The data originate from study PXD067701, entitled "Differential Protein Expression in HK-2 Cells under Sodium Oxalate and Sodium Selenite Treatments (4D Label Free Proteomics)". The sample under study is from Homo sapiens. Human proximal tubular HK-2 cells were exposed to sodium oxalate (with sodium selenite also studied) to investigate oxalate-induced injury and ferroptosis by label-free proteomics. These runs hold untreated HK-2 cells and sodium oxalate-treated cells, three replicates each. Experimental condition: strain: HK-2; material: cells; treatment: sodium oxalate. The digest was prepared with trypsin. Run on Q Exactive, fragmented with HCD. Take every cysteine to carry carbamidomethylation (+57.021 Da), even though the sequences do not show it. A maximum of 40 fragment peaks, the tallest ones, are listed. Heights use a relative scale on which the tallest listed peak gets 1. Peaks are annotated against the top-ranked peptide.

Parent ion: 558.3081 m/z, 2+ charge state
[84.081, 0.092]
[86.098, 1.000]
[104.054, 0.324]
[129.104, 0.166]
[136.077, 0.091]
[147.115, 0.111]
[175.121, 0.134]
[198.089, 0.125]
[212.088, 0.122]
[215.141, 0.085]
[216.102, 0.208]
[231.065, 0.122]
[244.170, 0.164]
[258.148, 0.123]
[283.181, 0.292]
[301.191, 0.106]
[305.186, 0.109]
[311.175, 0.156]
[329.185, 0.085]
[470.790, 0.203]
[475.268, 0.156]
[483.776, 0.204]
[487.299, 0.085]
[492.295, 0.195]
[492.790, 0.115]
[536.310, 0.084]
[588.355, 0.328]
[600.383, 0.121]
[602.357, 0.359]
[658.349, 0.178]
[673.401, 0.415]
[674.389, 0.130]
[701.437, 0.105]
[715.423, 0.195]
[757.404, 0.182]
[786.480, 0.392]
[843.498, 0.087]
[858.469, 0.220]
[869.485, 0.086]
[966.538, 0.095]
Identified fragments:
mz,ion
147.115,y1 +K
244.170,y2 +P
658.349,y6
757.404,y7 +V
858.469,y8 +T
258.148,b3 +SGL
129.104,y1-18
84.081,imm K-17
86.098,imm L/I
Matches:
* SGLTVEVDAPK	confident
Modified residues: none
Precursor mass error: +13.1 ppm
Share of listed intensity explained: 30%
Backbone bonds with an ion: 5 of 10
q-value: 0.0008
Cleavage: one end was not made by the enzyme
Order taken from the database: S1-L3, E6-A9